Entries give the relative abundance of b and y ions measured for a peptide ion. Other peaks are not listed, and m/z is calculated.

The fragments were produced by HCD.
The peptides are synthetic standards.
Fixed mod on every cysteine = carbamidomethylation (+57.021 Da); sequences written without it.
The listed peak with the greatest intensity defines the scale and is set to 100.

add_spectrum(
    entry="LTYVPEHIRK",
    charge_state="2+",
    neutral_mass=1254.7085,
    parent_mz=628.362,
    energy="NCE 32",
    Mz=[147.113, 215.139, 303.214, 378.202, 390.230, 439.764, 521.296, 553.357, 571.819, 779.452, 878.521, 1041.584],
    rel_int=[15, 14, 6, 10, 26, 5, 6, 4, 4, 100, 12, 14],
    annotation=["y1", "b2", "y2", "b3", "y6^2+", "y7^2+", "y8^2+", "y4", "y9^2+", "y6", "y7", "y8"]
)

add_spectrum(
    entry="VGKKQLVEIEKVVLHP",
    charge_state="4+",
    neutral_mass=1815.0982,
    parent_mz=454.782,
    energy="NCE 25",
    Mz=[116.071, 157.097, 253.130, 271.176, 282.679, 327.719, 346.726, 366.214, 377.253, 388.233, 413.287, 441.774, 451.282, 465.282, 467.790, 498.316, 511.312, 521.999, 532.311, 541.346, 554.010, 562.837, 564.350, 567.686, 573.017, 581.845, 626.885, 638.387, 654.430, 676.419, 692.445, 702.417, 725.953, 766.464, 782.495, 1124.667],
    rel_int=[42, 2, 5, 2, 6, 3, 5, 8, 11, 1, 2, 9, 12, 16, 6, 8, 5, 5, 16, 2, 6, 9, 9, 43, 100, 8, 11, 4, 7, 5, 3, 3, 3, 3, 8, 2],
    annotation=["y1", "b2", "y2", "b5^2+", "y5^2+", "b6^2+", "y6^2+", "y3", "b7^2+", "y10^3+", "b4", "b8^2+", "b12^3+", "y4", "y8^2+", "b9^2+", "y13^3+", "b14^3+", "y9^2+", "b5", "y14^3+", "b10^2+", "y5", "b15^3+", "y15^3+", "y10^2+", "b11^2+", "y11^2+", "b6", "b12^2+", "y6", "y12^2+", "b13^2+", "y13^2+", "b14^2+", "b10"]
)

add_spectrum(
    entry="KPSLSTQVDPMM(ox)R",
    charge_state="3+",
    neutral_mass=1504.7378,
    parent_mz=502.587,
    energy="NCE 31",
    Mz=[157.097, 175.119, 226.155, 227.101, 275.627, 313.187, 333.141, 371.708, 426.271, 453.195, 513.303, 550.248, 614.351, 665.275, 742.409, 764.343, 841.478, 956.505],
    rel_int=[7, 15, 6, 1, 30, 3, 4, 3, 10, 5, 15, 100, 18, 31, 43, 16, 3, 4],
    annotation=["b3^2+", "y1", "b2", "y3^2+", "y4^2+", "b3", "y5^2+", "b7^2+", "b4", "y3", "b5", "y4", "b6", "y5", "b7", "y6", "b8", "b9"]
)

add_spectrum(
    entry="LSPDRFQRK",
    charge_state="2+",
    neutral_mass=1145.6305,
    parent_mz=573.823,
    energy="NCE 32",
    Mz=[201.123, 367.725, 473.764, 500.770, 517.281, 578.341, 844.431],
    rel_int=[20, 84, 29, 100, 10, 11, 11],
    annotation=["b2", "y5^2+", "y7^2+", "b8^2+", "y8^2+", "y4", "b7"]
)

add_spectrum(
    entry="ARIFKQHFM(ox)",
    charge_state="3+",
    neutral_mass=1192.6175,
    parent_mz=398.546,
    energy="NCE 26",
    Mz=[166.053, 228.146, 308.700, 313.122, 341.230, 353.671, 372.729, 427.205, 441.259, 450.181, 483.747, 488.298, 514.793, 578.239, 616.393, 706.334, 744.452],
    rel_int=[56, 6, 2, 21, 12, 1, 4, 2, 100, 6, 2, 27, 48, 7, 8, 5, 4],
    annotation=["y1", "b2", "b5^2+", "y2", "b3", "y5^2+", "b6^2+", "y6^2+", "b7^2+", "y3", "y7^2+", "b4", "b8^2+", "y4", "b5", "y5", "b6"]
)

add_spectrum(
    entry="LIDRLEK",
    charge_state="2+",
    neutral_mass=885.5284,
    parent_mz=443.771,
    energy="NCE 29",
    Mz=[147.113, 227.175, 273.174, 276.155, 306.197, 330.687, 342.202, 370.719, 387.229, 389.239, 498.303, 545.341, 611.388, 660.367, 740.430, 773.452],
    rel_int=[23, 10, 2, 3, 1, 1, 3, 1, 17, 2, 8, 13, 7, 100, 34, 55],
    annotation=["y1", "b2", "y4^2+", "y2", "b5^2+", "y5^2+", "b3", "b6^2+", "y6^2+", "y3", "b4", "y4", "b5", "y5", "b6", "y6"]
)

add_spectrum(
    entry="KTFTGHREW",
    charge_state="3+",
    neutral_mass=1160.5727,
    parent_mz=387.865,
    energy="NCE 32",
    Mz=[205.097, 314.154, 342.664, 393.188, 466.722, 490.241, 517.246, 535.287, 627.300, 684.321, 785.369, 932.437],
    rel_int=[6, 19, 13, 25, 15, 30, 8, 2, 26, 70, 100, 6],
    annotation=["y1", "y4^2+", "y5^2+", "y6^2+", "y7^2+", "y3", "y8^2+", "b5", "y4", "y5", "y6", "y7"]
)

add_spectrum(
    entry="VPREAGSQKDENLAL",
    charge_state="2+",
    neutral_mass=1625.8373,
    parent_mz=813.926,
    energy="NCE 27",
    Mz=[132.102, 197.128, 203.139, 316.223, 353.230, 430.266, 477.262, 482.272, 534.775, 553.309, 559.309, 599.297, 610.331, 656.318, 674.336, 697.363, 712.860, 715.865, 748.379, 764.392, 802.430, 825.421, 930.489, 953.516, 1068.543, 1145.580, 1197.586, 1311.629],
    rel_int=[1, 1, 2, 1, 3, 2, 2, 5, 7, 9, 2, 14, 4, 30, 1, 5, 74, 3, 100, 10, 4, 19, 1, 14, 12, 1, 8, 3],
    annotation=["y1", "b2", "y2", "y3", "b3", "y4", "b9^2+", "b4", "b10^2+", "b5", "y5", "b11^2+", "b6", "b12^2+", "y6", "b7", "b13^2+", "y13^2+", "b14^2+", "y14^2+", "y7", "b8", "y8", "b9", "b10", "y11", "b11", "b12"]
)

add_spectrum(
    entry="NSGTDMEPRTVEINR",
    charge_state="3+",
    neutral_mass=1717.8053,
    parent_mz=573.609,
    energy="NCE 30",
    Mz=[175.119, 202.082, 259.104, 289.162, 360.151, 402.246, 444.257, 492.783, 531.289, 557.304, 622.824, 630.357, 680.338, 730.862, 759.372, 802.888],
    rel_int=[5, 17, 2, 1, 1, 5, 1, 67, 3, 16, 49, 1, 42, 29, 100, 33],
    annotation=["y1", "b2", "b3", "y2", "b4", "y3", "y7^2+", "y8^2+", "y4", "y9^2+", "y10^2+", "y5", "y11^2+", "y12^2+", "y13^2+", "y14^2+"]
)

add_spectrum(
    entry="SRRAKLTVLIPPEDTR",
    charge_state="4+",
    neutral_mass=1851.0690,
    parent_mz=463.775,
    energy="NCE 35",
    Mz=[175.119, 244.140, 276.167, 300.190, 309.148, 342.557, 356.732, 357.674, 391.194, 400.242, 407.256, 456.791, 471.279, 513.333, 520.236, 569.875, 617.289, 714.342, 912.574, 1025.658],
    rel_int=[19, 1, 56, 1, 18, 1, 1, 63, 6, 1, 5, 26, 1, 100, 6, 46, 45, 24, 1, 1],
    annotation=["y1", "b2", "y2", "b5^2+", "y5^2+", "b9^3+", "b6^2+", "y6^2+", "y3", "b3", "b7^2+", "b8^2+", "b4", "b9^2+", "y4", "b10^2+", "y5", "y6", "b8", "b9"]
)